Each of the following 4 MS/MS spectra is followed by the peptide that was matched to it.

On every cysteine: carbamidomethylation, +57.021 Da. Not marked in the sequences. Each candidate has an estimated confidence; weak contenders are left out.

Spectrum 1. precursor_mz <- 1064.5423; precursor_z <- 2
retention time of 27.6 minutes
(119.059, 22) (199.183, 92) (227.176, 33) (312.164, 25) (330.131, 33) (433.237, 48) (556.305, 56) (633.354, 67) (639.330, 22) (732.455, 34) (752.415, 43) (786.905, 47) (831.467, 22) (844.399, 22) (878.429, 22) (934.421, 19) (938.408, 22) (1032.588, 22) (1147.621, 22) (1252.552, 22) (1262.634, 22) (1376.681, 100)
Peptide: LIVDDPVNDDNSVVSLSQAK
ID confidence: 0.99
Alternative assignments: none
Modified residues: none
Monoisotopic mass: 2127.0695 Da
Precursor mass error: +0.2 ppm
Identified fragments:
| m/z | ion |
|---|---|
| 199.183 | a2 |
| 227.176 | b2 |
| 330.131 | internal VDD |
| 433.237 | y4 |
| 556.305 | b5 |
| 633.354 | y6 |
| 732.455 | y7 |
| 752.415 | b7 |
| 786.905 | y15++ |
| 831.467 | y8 |
| 844.399 | y16++ |
| 1032.588 | y10 |
| 1147.621 | y11 |
| 1262.634 | y12 |
| 1376.681 | y13 |

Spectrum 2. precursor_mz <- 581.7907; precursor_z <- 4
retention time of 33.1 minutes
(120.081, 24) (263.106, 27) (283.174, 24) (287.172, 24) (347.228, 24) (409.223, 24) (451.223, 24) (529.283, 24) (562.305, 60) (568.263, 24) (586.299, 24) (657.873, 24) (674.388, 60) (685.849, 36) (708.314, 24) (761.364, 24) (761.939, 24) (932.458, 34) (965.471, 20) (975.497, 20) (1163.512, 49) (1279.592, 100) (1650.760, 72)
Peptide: HTEHTFVLGQELEELTLDGR
ID confidence: 0.90
Alternative assignments: none
Modified residues: none
Monoisotopic mass: 2323.1444 Da
Precursor mass error: -4.6 ppm
From protein: Uncharacterized protein (T265_06858, A0A074ZEP7)
Identified fragments:
| m/z | ion |
|---|---|
| 120.081 | imm F |
| 761.364 | b13++ |
| 932.458 | y8 |
| 965.471 | b8 |
| 1279.592 | b11 |
| 1650.760 | b14 |

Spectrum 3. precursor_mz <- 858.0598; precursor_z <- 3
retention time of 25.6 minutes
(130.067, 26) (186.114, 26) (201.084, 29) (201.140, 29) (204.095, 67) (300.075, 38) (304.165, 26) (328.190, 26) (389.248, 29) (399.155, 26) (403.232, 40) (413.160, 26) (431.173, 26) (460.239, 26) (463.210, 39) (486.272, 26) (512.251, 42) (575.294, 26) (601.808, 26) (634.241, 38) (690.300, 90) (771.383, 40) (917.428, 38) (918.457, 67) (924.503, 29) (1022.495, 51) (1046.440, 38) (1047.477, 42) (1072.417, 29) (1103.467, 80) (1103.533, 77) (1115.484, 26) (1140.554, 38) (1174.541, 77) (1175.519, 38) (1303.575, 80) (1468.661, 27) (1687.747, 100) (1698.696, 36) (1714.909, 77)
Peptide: VDDSLIGANPSAEEAGENLDDGVER
ID confidence: 0.99
Alternative assignments: none
Modified residues: none
Monoisotopic mass: 2571.1572 Da
Precursor mass error: +0.1 ppm
From protein: Translationally-controlled tumor protein homolog (T265_11216, A0A074ZYF9)
Identified fragments:
| m/z | ion |
|---|---|
| 201.084 | internal AE |
| 304.165 | y2 |
| 399.155 | b4-H2O |
| 403.232 | y3 |
| 431.173 | internal DDSL |
| 460.239 | y4 |
| 512.251 | b5-H2O |
| 575.294 | y5 |
| 690.300 | y6 |
| 771.383 | b8 |
| 917.428 | y8 |
| 1046.440 | y9 |
| 1103.467 | y10 |
| 1140.554 | b12 |
| 1174.541 | y11 |
| 1303.575 | y12 |
| 1687.747 | y16 |

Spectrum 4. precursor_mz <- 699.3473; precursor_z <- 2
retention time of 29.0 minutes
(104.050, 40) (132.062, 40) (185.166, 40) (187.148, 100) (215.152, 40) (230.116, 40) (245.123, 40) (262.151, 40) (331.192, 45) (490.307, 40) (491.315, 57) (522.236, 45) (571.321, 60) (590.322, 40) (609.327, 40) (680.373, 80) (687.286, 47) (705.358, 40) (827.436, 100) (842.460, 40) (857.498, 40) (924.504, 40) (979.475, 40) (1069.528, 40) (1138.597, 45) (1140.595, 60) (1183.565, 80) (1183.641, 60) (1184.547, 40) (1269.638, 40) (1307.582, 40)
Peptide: TLNNQFASFIDK
ID confidence: 0.90
Alternative assignments: none
Modified residues: none
Monoisotopic mass: 1396.6987 Da
Precursor mass error: -13.3 ppm
Identified fragments:
| m/z | ion |
|---|---|
| 187.148 | a2 |
| 609.327 | y5 |
| 680.373 | y6 |
| 827.436 | y7 |
| 1069.528 | y9 |
| 1183.565 | y10 |

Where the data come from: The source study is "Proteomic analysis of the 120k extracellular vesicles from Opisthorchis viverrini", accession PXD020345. The sample material stems from Opisthorchis viverrini. The proteins were cleaved with trypsin. Instrument used: TripleTOF 6600.